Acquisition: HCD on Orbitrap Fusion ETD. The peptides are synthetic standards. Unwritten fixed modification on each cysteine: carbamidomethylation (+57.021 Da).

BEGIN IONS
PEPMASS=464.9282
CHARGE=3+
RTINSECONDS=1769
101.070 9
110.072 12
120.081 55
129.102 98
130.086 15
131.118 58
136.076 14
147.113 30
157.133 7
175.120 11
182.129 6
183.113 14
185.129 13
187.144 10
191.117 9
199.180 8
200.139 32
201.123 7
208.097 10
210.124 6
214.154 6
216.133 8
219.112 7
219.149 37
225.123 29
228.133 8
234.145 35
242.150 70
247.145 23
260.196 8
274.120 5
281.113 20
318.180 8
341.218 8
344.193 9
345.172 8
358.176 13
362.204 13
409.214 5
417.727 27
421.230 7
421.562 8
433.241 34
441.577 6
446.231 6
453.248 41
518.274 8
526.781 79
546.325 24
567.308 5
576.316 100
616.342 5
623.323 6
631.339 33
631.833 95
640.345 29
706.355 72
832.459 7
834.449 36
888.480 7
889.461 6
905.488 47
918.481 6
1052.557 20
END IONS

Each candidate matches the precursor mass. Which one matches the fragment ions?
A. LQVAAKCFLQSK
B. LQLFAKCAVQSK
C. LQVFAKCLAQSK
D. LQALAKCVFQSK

Candidate C.

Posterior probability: 0.99
Peak labels:
101.070  imm. Q
120.081  imm. F
129.102  y1-H2O
130.086  y1-NH3
147.113  y1
157.133  int LA-CO
185.129  int LA
191.117  int FA-CO
200.139  int AK
214.154  a2
216.133  y2-H2O
219.112  int FA
219.149  int VF-CO
225.123  b2-NH3
228.133  int QV
234.145  y2
242.150  b2
247.145  int VF
274.120  int CL
318.180  int VFA
341.218  b3
344.193  y3-H2O
362.204  y3
409.214  y7-NH3²⁺
417.727  y7²⁺
433.241  y4
453.248  y8²⁺
526.781  y9²⁺
546.325  y5
567.308  y10-H2O²⁺
576.316  y10²⁺
631.339  y11-H2O²⁺
631.833  y11-NH3²⁺
640.345  y11²⁺
706.355  y6
834.449  y7
905.488  y8
1052.557  y9